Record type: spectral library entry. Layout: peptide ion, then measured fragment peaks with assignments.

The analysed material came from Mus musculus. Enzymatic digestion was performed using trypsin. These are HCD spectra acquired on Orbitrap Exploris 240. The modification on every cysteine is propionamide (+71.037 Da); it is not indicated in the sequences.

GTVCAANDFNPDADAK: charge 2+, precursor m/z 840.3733
1. 175.119[9.8]
2. 194.523[9.1]
3. 218.096[16.7] "CA-CO internal"
4. 218.150[18.0] "y2"
5. 240.135[42.7] "b3-H2O"
6. 246.092[19.7] "CA internal"
7. 246.125[13.7]
8. 258.147[9.7] "b3"
9. 281.123[13.0]
10. 317.127[17.6] "CAA internal"
11. 327.170[12.6]
12. 333.177[15.2] "y3"
13. 380.192[12.1]
14. 399.152[18.9] "PDAD internal"
15. 404.212[30.8] "y4"
16. 556.259[19.9] "b6-H2O"
17. 597.229[20.5]
18. 616.295[100.0] "y6"
19. 730.338[29.9] "y7"
20. 877.401[28.8] "y8"
21. 878.417[10.5]
22. 992.433[29.4] "y9"
23. 993.420[9.9]
24. 1106.478[52.1] "y10"
25. 1177.513[74.2] "y11"
26. 1248.545[68.5] "y12"
27. 1422.600[31.0] "y13"
Conf.: very high, 99%

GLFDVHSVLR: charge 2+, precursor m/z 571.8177
1. 120.081[100.0] "immonium F"
2. 129.102[4.0]
3. 136.076[4.8]
4. 143.118[79.9] "a2"
5. 147.112[2.5]
6. 158.092[2.5] "y1-NH3"
7. 159.092[2.4]
8. 169.134[2.1]
9. 171.113[30.3] "b2"
10. 175.119[25.9] "y1"
11. 187.107[3.9] "SV internal"
12. 201.123[2.2]
13. 212.103[2.3]
14. 215.140[2.3]
15. 216.098[2.6]
16. 225.098[3.1] "HS internal"
17. 225.160[2.3]
18. 233.165[7.6] "LF-CO internal"
19. 235.107[4.7] "FD-CO internal"
20. 237.135[4.4] "VH internal"
21. 240.135[2.9]
22. 261.158[4.6] "LF internal"
23. 263.103[16.5] "FD internal"
24. 271.177[2.2] "y2-NH3"
25. 272.171[9.9]
26. 273.161[3.5]
27. 288.204[6.8] "y2"
28. 297.181[4.7] "y5-H2O++"
29. 306.185[28.2] "y5++"
30. 318.181[6.2] "b3"
31. 324.166[3.1] "VHS internal"
32. 346.711[2.6] "y6-H2O++"
33. 355.719[20.2] "y6++"
34. 376.187[2.6] "LFD internal"
35. 387.270[7.5] "y3"
36. 404.226[2.5] "y7-H2O++"
37. 413.232[16.5] "y7++"
38. 419.193[2.3]
39. 433.207[14.5] "b4"
40. 474.303[50.9] "y4"
41. 477.759[5.9] "y8-H2O++"
42. 486.766[48.0] "y8++"
43. 504.280[5.5] "a5"
44. 532.277[2.8] "b5"
45. 543.311[5.2] "y9++"
46. 554.298[3.7]
47. 562.812[5.7] "prec-H2O++"
48. 593.349[2.2] "y5-H2O"
49. 594.334[4.8] "y5-NH3"
50. 611.361[82.7] "y5"
51. 622.294[3.9]
52. 624.314[2.3]
53. 641.339[3.6] "a6"
54. 669.336[5.0] "b6"
55. 710.429[41.0] "y6"
56. 733.331[2.6]
57. 750.357[2.6]
58. 756.368[3.0] "b7"
59. 798.409[2.6]
60. 808.432[2.7] "y7-NH3"
61. 825.456[61.2] "y7"
62. 835.444[2.2]
63. 955.503[2.6] "y8-NH3"
64. 972.524[46.7] "y8"
Conf.: very high, 99%

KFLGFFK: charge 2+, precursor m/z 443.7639
1. 101.071[1.4]
2. 101.107[1.6] "a1"
3. 102.055[2.0]
4. 104.053[4.1]
5. 110.071[4.5]
6. 120.081[100.0] "immonium F"
7. 129.102[23.4] "y1-H2O"
8. 130.086[9.0] "y1-NH3"
9. 136.076[25.6]
10. 143.117[1.4]
11. 147.113[16.0] "y1"
12. 157.133[2.0]
13. 159.092[1.3]
14. 159.112[1.3]
15. 169.134[1.5]
16. 171.112[1.8]
17. 173.129[2.0]
18. 175.120[3.4]
19. 183.113[1.2]
20. 185.166[1.4]
21. 187.144[2.0]
22. 191.118[2.9]
23. 200.140[1.9]
24. 201.124[6.4]
25. 217.097[9.0]
26. 217.136[2.9]
27. 218.150[12.2]
28. 229.118[6.2]
29. 231.097[1.5]
30. 231.147[2.5]
31. 233.164[1.4]
32. 235.107[13.3]
33. 235.144[8.1]
34. 245.132[5.0]
35. 246.181[1.5]
36. 249.159[1.4]
37. 263.102[9.8]
38. 263.138[2.9]
39. 267.116[2.0]
40. 276.171[1.5] "b2"
41. 284.172[1.4]
42. 294.181[4.4] "y2"
43. 295.110[1.3]
44. 318.181[3.1] "FLG internal"
45. 341.019[1.2]
46. 359.028[3.1]
47. 360.157[6.1]
48. 366.147[1.5]
49. 376.184[2.1]
50. 381.212[13.8]
51. 408.194[3.1]
52. 435.247[1.7] "prec-NH3++"
53. 437.253[1.7]
54. 498.269[3.5] "y4"
55. 512.252[8.5]
56. 546.274[1.2]
57. 611.355[5.6] "y5"
58. 625.336[14.6]
59. 673.376[1.3]
60. 740.363[17.0]
61. 758.421[8.1] "y6"
62. 787.463[2.0]
63. 800.417[1.5]
64. 801.413[1.9]
Conf.: very high, 99%